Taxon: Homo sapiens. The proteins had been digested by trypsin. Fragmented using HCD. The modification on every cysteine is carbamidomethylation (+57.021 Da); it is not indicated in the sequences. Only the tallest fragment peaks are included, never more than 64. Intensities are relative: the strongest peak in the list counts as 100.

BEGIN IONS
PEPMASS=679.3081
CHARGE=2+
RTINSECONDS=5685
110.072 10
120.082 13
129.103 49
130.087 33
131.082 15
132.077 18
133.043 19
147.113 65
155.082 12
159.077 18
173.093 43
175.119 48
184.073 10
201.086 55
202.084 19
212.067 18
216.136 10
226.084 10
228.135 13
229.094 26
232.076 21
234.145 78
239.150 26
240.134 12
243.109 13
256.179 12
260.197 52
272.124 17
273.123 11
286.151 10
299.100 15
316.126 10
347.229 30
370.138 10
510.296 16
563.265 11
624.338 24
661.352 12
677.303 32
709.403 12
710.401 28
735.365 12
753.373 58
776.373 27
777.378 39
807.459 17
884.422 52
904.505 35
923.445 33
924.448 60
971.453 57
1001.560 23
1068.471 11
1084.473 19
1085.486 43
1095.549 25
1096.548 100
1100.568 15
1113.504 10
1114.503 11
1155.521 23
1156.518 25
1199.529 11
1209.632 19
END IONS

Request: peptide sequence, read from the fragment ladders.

At charge 2+, a precursor m/z of 679.3081 gives a neutral mass of 1356.602 Da.

Take water plus a proton (19.018) as the start and read the y series from the C-terminus:
y1 147.113: +128.095 = K
y2 234.145: +87.032 = S
y3 347.229: +113.084 = L/I
y4 510.296: +163.067 = Y
y5 624.338: +114.042 = N
y6 753.373: +129.035 = E
y7 884.422: +131.049 = M
y8 971.453: +87.031 = S
y9 1085.486: +114.033 = N
y10 1199.529: +114.043 = N
Beyond the last y ion, up to the whole peptide (MH+): 158.08 = possibly A + S, or G + T (order not shown)

b ions, from the N-terminus, starting at a proton (1.007):
b2 159.077: +158.070 = possibly A + S, or G + T (order not shown)
b3 273.123: +114.046 = N

Reading, N- to C-terminus: <gap 158.070>NNSMENYLSK (unresolved stretches are given as masses). Each L may be isoleucine.

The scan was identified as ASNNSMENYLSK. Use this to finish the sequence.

- AS: calculated 158.069, observed 158.070
The peptide's calculated mass is 1356.598 Da.

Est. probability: 0.99
Fragment ions:
234.145 → y2
147.113 → y1
753.373 → y6
971.453 → y8
884.422 → y7
129.103 → y1-H2O
1085.486 → y9
130.087 → y1-NH3
347.229 → y3
624.338 → y5
159.077 → b2
510.296 → y4
131.082 → a2
735.365 → y6-H2O
1068.471 → y9-NH3
273.123 → b3
1199.529 → y10
216.136 → y2-H2O
370.138 → b4-NH3
316.126 → internal SNN